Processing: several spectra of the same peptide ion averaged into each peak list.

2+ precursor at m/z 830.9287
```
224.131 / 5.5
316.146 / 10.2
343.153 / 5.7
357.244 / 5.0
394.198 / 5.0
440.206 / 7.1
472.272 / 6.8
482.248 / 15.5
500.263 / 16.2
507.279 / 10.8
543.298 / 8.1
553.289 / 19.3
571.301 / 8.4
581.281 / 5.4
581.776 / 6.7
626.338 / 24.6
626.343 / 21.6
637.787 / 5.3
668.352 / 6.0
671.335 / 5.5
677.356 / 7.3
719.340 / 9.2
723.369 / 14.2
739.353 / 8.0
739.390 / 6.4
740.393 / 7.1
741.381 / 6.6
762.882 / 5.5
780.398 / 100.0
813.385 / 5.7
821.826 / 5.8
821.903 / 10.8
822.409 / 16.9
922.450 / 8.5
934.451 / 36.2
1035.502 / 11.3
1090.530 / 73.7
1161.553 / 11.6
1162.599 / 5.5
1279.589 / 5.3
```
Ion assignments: [(677.356, "y7"), (922.450, "y10 +SSA"), (1090.530, "y12 +PA"), (1161.553, "y13 +A"), (581.281, "y13++"), (500.263, "b5"), (571.301, "b6 +A"), (668.352, "b7 +P"), (739.390, "b8 +A"), (482.248, "b5-H2O"), (553.289, "b6-H2O"), (472.272, "a5"), (543.298, "a6"), (821.903, "precursor-H2O++"), (822.409, "precursor-NH3++"), (316.146, "internal SLD"), (343.153, "internal PASS"), (581.776, "y13++ 13C")]
Candidate: LASLDAPASSATAASATR
ID confidence: 0.90
Alternative assignments: none close
Modified residues: none
Theoretical neutral mass: 1659.8428 Da
Intensity explained: 44%
Backbone bonds with an ion: 5 of 17
Order taken from the database: L1-D5, S9-A11, T12-R18

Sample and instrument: The sample analysed here came from Zea mays. Ion dissociation was performed by CID.